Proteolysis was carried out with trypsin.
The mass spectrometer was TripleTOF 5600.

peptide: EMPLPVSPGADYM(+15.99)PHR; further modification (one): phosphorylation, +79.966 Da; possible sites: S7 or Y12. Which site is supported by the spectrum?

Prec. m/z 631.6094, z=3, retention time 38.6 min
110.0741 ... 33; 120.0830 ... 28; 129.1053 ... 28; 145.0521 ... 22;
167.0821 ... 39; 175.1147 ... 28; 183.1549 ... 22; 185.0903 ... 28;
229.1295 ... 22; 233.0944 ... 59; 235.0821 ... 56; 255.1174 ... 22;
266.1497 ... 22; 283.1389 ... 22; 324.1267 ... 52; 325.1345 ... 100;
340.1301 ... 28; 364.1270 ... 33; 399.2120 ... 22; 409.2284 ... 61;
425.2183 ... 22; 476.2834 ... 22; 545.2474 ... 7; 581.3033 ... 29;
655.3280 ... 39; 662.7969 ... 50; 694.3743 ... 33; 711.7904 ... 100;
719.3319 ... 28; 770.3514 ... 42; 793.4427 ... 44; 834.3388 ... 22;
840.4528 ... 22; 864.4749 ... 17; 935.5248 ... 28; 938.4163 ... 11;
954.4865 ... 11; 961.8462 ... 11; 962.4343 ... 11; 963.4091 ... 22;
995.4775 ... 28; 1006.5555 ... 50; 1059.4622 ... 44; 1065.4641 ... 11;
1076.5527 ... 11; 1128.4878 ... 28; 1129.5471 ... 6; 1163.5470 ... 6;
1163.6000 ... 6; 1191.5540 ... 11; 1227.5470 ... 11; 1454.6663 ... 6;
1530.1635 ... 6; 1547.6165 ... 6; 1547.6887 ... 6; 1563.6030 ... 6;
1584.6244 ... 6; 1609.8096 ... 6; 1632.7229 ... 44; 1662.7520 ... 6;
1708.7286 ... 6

A fit to y5 at 719.3319, b7 at 834.3388 and b10 at 1059.4622 is obtained with S7 and not with Y12. Localized to S7: EMPLPVS(+79.97)PGADYM(+15.99)PHR.

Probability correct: 99%
Fragment annotation:
mz,ion
711.7904,y12++
409.2284,y3
233.0944,a2
662.7969,y12-H3PO4++
1059.4622,b10
1632.7229,y14
770.3514,y6-CH4SO
655.3280,y5-CH4SO
110.0741,Imm-H
364.1270,internal-PVS(+79.97)
1128.4878,y10-H3PO4
340.1301,b3-H2O
719.3319,y5
834.3388,b7
1227.5470,y11-H3PO4
1563.6030,b14-H2O